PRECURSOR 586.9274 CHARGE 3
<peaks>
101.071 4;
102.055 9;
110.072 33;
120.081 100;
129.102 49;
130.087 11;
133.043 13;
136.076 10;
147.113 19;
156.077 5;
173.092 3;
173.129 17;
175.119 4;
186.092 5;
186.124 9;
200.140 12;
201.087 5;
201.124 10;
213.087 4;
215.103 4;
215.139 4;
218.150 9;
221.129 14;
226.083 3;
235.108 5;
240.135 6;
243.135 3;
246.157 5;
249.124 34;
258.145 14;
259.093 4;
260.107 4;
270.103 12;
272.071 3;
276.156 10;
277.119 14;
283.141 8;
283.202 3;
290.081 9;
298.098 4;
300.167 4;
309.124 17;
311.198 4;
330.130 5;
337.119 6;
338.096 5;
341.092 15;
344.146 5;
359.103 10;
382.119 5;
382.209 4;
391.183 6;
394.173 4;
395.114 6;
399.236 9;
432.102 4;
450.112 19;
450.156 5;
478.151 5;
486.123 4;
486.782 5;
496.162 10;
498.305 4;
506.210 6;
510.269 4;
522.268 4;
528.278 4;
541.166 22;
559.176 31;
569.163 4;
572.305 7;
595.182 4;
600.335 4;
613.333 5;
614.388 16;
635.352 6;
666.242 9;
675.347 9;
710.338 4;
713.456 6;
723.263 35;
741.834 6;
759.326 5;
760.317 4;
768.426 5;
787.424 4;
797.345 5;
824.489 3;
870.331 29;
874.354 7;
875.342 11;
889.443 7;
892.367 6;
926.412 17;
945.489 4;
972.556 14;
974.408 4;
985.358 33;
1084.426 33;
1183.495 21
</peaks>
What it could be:
1) FENGKVVDFGC(cam)DDEK: confident, 99%
Chemical formula: C75H111N19O28S
Calculated mass: 1757.7567 Da
Error: +2.1 ppm
Order taken from the database: F1-E2, N3-K5
Fragment matches: y1 147.113, y2 276.156, y3 391.183, y4 506.210, y5 666.242, y6 723.263, y7 870.331, y8 985.358, y9 1084.426, y10 1183.495, y13++ 741.834, b2 277.119, b6 675.347, b8 889.443, y1-H2O 129.102, y1-NH3 130.087, y2-H2O 258.145, y14-H2O++ 797.345, a2 249.124, int(NGK) 300.167, int(NGKV) 399.236, immonium E 102.055, immonium F 120.081, immonium C(cam) 133.043

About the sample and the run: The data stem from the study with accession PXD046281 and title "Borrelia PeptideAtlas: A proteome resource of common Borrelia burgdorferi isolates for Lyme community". The analysed material came from Borreliella burgdorferi. Experimental condition: run type: fraction series; strain: B31-5A4; extract: total proteome, high pH reversed-phase fractionation; fraction: fraction 7.